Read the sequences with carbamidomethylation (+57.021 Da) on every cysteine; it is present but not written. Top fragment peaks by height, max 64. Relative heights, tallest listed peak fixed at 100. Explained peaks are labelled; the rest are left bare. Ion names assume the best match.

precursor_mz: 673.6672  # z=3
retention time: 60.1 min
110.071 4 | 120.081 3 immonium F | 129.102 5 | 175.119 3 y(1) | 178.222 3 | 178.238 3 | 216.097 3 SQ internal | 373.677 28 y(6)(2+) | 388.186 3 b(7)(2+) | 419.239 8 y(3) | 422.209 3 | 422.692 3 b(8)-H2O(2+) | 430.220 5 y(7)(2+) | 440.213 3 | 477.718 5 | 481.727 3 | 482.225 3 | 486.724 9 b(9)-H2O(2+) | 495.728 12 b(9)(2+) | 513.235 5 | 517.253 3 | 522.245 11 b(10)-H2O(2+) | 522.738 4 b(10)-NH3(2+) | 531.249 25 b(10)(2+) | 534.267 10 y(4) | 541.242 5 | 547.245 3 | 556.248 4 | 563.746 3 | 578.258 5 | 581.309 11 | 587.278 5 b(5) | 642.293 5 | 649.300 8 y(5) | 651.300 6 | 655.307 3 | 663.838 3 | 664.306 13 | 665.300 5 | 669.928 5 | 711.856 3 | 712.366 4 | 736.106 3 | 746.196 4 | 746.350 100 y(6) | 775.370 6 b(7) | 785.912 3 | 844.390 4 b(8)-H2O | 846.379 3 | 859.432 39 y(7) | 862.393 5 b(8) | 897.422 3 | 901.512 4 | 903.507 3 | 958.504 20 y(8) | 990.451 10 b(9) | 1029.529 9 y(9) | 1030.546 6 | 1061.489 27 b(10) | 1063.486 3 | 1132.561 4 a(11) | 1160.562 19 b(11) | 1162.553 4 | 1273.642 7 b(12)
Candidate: SERDVSTSQAVLPDDFPR [confident, 99%]
Mods: none
Precursor error: +4.6 ppm
Bond coverage: 11 of 17
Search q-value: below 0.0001
Species: Mus musculus
Neutral mass: 2017.980 Da

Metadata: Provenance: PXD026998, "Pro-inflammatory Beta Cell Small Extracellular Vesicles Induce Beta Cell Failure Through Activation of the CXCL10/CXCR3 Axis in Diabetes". Origin (species): Mus musculus. Recorded for this sample: strain: MIN6; material: small extracellular vesicles from beta cells. Protein cleavage by trypsin. Run on Orbitrap Fusion Lumos, fragmented with HCD.